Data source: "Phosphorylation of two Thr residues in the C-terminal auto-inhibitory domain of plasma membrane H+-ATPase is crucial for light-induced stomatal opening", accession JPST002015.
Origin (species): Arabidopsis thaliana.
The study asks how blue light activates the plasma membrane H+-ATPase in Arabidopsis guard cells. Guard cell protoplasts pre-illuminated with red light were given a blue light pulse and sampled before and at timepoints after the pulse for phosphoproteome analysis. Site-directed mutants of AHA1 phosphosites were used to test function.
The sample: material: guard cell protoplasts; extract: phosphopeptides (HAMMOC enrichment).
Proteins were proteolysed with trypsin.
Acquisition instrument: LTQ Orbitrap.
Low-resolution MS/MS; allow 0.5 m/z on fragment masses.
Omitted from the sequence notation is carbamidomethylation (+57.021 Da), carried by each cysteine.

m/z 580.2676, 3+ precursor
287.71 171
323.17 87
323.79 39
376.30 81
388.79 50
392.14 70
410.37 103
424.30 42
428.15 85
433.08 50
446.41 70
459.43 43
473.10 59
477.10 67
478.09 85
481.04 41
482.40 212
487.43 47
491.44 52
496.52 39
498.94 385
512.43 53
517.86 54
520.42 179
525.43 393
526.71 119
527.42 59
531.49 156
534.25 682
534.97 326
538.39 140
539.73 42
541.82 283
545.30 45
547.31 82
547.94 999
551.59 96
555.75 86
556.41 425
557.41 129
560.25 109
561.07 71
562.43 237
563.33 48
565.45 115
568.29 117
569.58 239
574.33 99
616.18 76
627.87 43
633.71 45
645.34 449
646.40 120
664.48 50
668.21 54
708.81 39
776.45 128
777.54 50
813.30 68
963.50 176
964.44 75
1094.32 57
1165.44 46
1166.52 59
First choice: S[Phospho]PTHIPSYMAPTASAK
Probability: 80%
Other possibilities: SPT[Phospho]HIPSYMAPTASAK 10%
Positional isomers that this scan does not fully resolve.
Measured neutral mass: 1737.781 Da
Peak annotations (first sequence):
ion	m/z
y6++	287.71
y7++	323.17
y4	376.30
y8++	388.79
b8++	482.40
b9-H3PO4++	498.94
b10-H3PO4++	534.25
y6-H2O	556.41
y6-H2O M+1	557.41
y11++	562.43
y6	574.33
b5	616.18
b12-H3PO4++	633.71
y7	645.34
y7 M+1	646.40
y8	776.45
y8 M+1	777.54
b8	963.50
b8 M+1	964.44
b9	1094.32
b10	1165.44